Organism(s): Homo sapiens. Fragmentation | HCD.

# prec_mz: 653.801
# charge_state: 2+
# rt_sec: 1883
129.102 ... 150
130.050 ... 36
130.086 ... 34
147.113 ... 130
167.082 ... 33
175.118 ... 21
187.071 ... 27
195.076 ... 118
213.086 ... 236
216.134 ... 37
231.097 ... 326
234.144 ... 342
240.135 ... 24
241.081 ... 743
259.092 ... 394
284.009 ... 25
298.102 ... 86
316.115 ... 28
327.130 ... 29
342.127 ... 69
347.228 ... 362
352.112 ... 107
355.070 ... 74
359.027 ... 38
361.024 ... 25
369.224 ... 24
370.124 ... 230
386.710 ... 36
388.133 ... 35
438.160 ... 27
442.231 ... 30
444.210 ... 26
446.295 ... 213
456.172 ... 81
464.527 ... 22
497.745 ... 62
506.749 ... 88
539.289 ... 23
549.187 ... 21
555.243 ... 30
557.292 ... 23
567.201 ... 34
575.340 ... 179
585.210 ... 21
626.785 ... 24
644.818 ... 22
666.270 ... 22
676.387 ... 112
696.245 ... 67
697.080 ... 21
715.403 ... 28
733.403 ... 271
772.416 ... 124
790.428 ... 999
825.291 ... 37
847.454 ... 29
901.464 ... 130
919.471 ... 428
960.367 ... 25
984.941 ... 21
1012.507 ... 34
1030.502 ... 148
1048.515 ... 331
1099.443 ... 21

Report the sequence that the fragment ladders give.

The neutral mass of the precursor (m/z 653.801, 2+) is 1305.587 Da.

y ladder, starting at 19.018 for water plus a proton, read from the C-terminus:
y1 147.113: +128.095 = K
y2 234.144: +87.031 = S
y3 347.228: +113.084 = L/I
y4 446.295: +99.067 = V
y5 575.340: +129.045 = E
y6 676.387: +101.047 = T
y7 733.403: +57.016 = G
y8 790.428: +57.025 = G
y9 919.471: +129.043 = E
y10 1048.515: +129.044 = E
Subtract the last y ion from the whole peptide (MH+): 258.08 = maybe E + E

The b series is read from the N-terminus and starts from a proton (1.007):
b2 259.092: +258.085 = maybe E + E
b3 388.133: +129.041 = E
b? 960.367: +572.234 = a stretch of undetermined residues
Taking water and the last b ion from MH+ leaves 328.22 = a stretch of undetermined residues

Sequence with mass gaps: <258.085>EEGGTEVLSK. Mass does not tell L from I, so L stands for either.

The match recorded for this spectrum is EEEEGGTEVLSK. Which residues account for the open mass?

258.085 = EE (calculated 258.085)
The peptide's calculated mass is 1305.594 Da.

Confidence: 99%
Fragment matches: 147.11 = y1, 234.14 = y2, 347.23 = y3, 446.30 = y4, 575.34 = y5, 676.39 = y6, 733.40 = y7, 790.43 = y8, 919.47 = y9, 1048.52 = y10, 259.09 = b2, 388.13 = b3, 960.37 = b9, 129.10 = y1-H2O, 130.09 = y1-NH3, 216.13 = y2-H2O, 715.40 = y7-H2O, 772.42 = y8-H2O, 386.71 = y8-H2O++, 901.46 = y9-H2O, 1030.50 = y10-H2O, 241.08 = b2-H2O, 370.12 = b3-H2O, 231.10 = a2, 187.07 = int. EG, 298.10 = int. EEG-H2O, 316.12 = int. EEG